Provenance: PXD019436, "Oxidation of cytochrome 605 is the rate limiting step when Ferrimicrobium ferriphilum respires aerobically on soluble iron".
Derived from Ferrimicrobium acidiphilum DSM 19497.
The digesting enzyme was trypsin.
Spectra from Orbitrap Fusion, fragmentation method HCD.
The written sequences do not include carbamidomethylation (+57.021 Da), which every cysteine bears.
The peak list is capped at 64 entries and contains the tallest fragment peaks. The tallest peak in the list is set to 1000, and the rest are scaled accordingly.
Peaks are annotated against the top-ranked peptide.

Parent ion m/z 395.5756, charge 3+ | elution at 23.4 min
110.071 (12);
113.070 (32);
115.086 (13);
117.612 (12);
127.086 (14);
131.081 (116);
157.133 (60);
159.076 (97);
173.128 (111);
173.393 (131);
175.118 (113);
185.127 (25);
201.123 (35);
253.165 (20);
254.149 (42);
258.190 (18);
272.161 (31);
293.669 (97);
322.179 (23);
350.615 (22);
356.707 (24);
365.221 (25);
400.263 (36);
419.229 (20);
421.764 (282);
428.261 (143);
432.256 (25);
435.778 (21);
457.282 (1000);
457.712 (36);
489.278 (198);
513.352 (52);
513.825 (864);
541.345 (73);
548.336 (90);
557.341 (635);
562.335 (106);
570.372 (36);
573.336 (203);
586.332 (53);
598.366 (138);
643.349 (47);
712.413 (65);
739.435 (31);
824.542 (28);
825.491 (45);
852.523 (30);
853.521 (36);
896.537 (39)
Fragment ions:
* 131.08 = a2
* 157.13 = internal LA-CO
* 159.08 = b2
* 173.13 = internal SL-CO
* 175.12 = y1
* 185.13 = internal LA
* 201.12 = internal SL
* 254.15 = b3-H2O
* 272.16 = b3
* 356.71 = y6-NH3^2+
* 365.22 = y6^2+
* 421.76 = y7^2+
* 457.28 = y8^2+
* 513.83 = y9^2+
* 548.34 = y10-H2O^2+
* 557.34 = y10^2+
* 573.34 = y5
* 712.41 = y6-NH3
* 825.49 = y7-NH3
* 896.54 = y8-NH3
First choice: ASLAIRPSTLR
Confidence in the match: confident
Modified residues: none; Chemical formula: C51H93N17O15; Calculated monoisotopic mass: 1183.7037 Da; Explained intensity: 72%; Bonds covered: 7 of 10; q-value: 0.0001; Species: Ferrimicrobium acidiphilum; Residues whose order the peaks leave open: P7-L10
Probably co-isolated: RLSALGPGGLSR/3 at m/z 395.23, with b4 428.26, y4 432.26, y5 489.28, b5 541.35, y6 586.33, b6 598.37, y7 643.35